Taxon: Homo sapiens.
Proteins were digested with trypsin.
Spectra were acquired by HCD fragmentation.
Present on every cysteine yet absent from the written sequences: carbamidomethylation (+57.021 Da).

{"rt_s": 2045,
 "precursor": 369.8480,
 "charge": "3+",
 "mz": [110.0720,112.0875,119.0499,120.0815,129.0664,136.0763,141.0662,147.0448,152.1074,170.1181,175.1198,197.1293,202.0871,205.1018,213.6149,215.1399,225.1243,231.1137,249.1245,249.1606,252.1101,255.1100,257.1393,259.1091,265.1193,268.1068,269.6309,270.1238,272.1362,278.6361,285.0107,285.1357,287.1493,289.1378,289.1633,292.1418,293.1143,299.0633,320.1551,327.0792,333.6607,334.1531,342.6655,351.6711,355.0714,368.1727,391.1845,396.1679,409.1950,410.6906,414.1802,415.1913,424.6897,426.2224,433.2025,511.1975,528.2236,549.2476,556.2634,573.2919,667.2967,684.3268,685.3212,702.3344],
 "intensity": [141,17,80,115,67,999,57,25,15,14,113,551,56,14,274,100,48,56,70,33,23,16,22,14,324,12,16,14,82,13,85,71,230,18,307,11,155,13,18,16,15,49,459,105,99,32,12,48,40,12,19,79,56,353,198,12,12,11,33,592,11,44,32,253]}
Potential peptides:
  ELYEFHNR, 0.99
Bond coverage: 6 of 7; Organism: Homo sapiens; Precursor neutral mass: 1106.522 Da; Residues whose order the peaks leave open: E1-L2
Assignments: 110.0720: immonium H, 112.0875: immonium R-NH3, 120.0815: immonium F, 136.0763: immonium Y, 175.1198: y1, 205.1018: y3-NH3++, 213.6149: y3++, 215.1399: a2, 225.1243: b2-H2O, 252.1101: int HN, 257.1393: int FH-CO, 265.1193: int YE-CO, 272.1362: y2-NH3, 278.6361: y4-NH3++, 285.1357: int FH, 287.1493: y4++, 289.1378: y6+++, 289.1633: y2, 293.1143: int YE, 342.6655: y5-H2O++, 351.6711: y5++, 396.1679: int EFH-H2O, 409.1950: y3-NH3, 414.1802: int EFH, 424.6897: y6-NH3++, 426.2224: y3, 433.2025: y6++, 528.2236: int EFHN, 556.2634: y4-NH3, 573.2919: y4, 684.3268: y5-H2O, 702.3344: y5